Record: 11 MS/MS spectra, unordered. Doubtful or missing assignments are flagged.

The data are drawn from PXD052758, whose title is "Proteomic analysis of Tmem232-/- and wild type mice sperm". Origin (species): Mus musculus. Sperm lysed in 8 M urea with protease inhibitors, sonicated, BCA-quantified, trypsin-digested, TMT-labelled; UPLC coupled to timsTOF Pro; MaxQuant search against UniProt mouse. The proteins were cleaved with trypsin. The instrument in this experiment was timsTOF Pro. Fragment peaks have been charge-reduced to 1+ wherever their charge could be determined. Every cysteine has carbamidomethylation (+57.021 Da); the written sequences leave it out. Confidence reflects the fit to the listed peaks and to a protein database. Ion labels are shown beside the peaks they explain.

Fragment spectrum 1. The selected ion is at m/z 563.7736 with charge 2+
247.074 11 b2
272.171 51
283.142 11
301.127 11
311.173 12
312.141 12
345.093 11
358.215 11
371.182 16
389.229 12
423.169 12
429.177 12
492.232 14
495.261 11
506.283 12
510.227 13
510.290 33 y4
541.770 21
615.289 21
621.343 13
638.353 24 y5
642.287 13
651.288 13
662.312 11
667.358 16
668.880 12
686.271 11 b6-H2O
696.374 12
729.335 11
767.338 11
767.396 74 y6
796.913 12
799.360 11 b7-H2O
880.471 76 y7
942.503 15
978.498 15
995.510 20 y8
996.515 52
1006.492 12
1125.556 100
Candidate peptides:
1. MDLEQSLYK (0.99)
Precursor mass error: -4.4 ppm
Explained intensity: 31%
Protein: SWI/SNF-related matrix-associated actin-dependent regulator of chromatin subfamily A member 1 (Smarca1, Q6PGB8)
Location: 712-720

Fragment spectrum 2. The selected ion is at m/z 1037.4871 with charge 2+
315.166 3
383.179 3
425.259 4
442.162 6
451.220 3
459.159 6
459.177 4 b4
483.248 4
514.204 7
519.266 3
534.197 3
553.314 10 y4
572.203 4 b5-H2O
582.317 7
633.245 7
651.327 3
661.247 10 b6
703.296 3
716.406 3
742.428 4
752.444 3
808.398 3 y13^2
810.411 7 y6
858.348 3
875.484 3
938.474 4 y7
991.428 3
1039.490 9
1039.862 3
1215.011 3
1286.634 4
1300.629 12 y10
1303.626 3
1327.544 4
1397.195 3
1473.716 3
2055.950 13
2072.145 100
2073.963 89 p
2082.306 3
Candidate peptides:
1. EEAEMAISQFQQEIQHR (0.90)
Precursor mass error: +0.5 ppm
Explained intensity: 39%
Protein: Cilia- and flagella-associated protein 58 (Cfap58, B2RW38)
Location: 191-207

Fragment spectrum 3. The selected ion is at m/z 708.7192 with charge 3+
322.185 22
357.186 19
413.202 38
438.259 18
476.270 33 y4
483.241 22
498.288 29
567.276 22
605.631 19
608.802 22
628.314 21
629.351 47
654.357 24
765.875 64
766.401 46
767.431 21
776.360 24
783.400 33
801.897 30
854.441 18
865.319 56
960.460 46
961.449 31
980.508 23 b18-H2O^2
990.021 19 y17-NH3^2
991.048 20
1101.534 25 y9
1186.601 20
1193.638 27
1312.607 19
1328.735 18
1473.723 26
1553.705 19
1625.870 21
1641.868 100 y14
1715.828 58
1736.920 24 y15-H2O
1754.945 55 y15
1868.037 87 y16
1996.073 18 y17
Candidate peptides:
1. GAQLLSQVLLQCHSLLSEK (0.90)
Precursor mass error: -2.4 ppm
Explained intensity: 30%
Protein: MMS19 nucleotide excision repair protein homolog (Mms19, Q9D071)
Location: 69-87

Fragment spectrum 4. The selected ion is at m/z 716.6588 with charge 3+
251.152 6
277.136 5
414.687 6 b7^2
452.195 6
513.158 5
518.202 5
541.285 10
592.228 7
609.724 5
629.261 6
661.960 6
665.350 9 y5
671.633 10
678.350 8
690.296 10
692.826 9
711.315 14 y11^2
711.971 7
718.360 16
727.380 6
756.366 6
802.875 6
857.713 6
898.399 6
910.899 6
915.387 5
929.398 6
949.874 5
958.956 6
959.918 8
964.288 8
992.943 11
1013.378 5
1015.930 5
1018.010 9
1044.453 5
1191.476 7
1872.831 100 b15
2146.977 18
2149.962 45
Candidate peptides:
1. FQAENHTFDEYTEFIEK (0.90)
Precursor mass error: +2.9 ppm
Explained intensity: 30%
Protein: Dynein axonemal heavy chain 12 (Dnah12, Q3V0Q1)
Location: 433-449

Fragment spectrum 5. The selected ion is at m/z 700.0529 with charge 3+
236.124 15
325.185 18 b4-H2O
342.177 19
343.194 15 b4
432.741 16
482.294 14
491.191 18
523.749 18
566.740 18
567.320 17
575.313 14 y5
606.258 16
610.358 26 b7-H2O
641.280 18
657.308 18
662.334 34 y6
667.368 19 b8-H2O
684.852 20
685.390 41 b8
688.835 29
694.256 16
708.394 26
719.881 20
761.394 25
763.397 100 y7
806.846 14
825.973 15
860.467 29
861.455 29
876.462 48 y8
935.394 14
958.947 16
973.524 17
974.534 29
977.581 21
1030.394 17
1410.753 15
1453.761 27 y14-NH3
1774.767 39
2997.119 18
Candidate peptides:
1. ASALATIGPPTELITSEVTAR (0.90)
Precursor mass error: +2.4 ppm
Explained intensity: 36%
Protein: Collagen alpha-1(XIV) chain (Col14a1, Q80X19)
Location: 348-368

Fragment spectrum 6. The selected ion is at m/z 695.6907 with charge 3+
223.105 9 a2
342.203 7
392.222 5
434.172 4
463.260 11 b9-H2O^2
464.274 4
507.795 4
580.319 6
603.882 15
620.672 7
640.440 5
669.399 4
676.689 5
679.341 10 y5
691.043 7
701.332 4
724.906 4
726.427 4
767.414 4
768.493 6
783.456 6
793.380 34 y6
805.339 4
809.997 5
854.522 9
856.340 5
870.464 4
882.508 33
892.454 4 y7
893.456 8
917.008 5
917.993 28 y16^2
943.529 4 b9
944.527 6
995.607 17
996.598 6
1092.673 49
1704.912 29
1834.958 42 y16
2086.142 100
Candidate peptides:
1. SYPSLKPLGSYVNDFLER (0.90)
Precursor mass error: -3.6 ppm
Explained intensity: 27%

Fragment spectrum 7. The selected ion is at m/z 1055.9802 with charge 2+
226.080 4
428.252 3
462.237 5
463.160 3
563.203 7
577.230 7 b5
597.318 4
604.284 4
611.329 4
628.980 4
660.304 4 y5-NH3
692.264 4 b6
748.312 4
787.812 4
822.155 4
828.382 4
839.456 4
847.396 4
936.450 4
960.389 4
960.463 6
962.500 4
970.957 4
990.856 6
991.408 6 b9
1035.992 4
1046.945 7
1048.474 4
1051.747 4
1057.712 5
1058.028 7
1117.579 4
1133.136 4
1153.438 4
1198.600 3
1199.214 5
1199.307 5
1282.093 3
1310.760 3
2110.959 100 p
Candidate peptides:
1. [Gln->pyro-Glu]-QEQAHDDAIWSVAWETNK (0.60)
2. something unlisted (0.40)

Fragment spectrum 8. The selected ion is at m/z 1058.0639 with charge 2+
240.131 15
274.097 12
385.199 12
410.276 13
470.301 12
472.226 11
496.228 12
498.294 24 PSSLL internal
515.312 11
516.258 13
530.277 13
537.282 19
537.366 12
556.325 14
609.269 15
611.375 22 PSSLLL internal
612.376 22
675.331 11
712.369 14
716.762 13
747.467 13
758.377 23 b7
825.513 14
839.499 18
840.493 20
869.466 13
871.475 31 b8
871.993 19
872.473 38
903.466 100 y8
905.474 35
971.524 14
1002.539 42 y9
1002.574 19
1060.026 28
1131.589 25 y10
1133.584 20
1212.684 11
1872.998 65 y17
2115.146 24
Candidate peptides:
1. LEMPSSLLLEVPALADFNR (0.90)
Precursor mass error: +2.4 ppm
Explained intensity: 39%
Protein: Dystrophin (Dmd, P11531)
Location: 2452-2470

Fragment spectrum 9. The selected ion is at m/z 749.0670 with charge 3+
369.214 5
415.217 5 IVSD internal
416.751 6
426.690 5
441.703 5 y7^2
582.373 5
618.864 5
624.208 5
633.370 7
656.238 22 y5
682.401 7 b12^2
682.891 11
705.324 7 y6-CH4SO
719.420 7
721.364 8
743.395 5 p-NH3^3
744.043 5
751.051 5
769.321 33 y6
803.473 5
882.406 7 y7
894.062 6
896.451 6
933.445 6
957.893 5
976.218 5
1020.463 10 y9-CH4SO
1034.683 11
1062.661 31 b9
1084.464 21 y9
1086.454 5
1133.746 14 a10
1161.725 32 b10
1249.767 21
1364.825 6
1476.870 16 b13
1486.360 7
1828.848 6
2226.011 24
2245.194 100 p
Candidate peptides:
1. VLLKHTKEIVSDLIDSCM[Oxidation]K (0.90)
Precursor mass error: -2.9 ppm
Explained intensity: 63%

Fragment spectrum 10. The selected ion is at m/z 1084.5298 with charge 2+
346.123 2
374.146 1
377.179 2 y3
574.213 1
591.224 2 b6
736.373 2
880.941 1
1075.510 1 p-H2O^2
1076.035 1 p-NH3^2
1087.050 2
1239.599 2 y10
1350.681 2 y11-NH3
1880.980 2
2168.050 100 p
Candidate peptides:
1. ATDSSEPLKPYQDFVIDSR (0.60)
2. something unlisted (0.40)

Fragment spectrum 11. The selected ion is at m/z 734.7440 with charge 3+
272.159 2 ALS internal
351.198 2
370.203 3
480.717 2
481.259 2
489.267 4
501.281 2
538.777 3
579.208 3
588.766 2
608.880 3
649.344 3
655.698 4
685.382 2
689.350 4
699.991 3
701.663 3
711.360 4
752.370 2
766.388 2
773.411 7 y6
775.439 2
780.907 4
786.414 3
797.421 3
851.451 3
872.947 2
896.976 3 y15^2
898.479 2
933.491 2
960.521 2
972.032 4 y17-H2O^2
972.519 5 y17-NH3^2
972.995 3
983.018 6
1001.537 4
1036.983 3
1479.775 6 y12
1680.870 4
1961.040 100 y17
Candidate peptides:
1. LKPALSLNDHLNILEENIR (0.60)
2. something unlisted (0.40)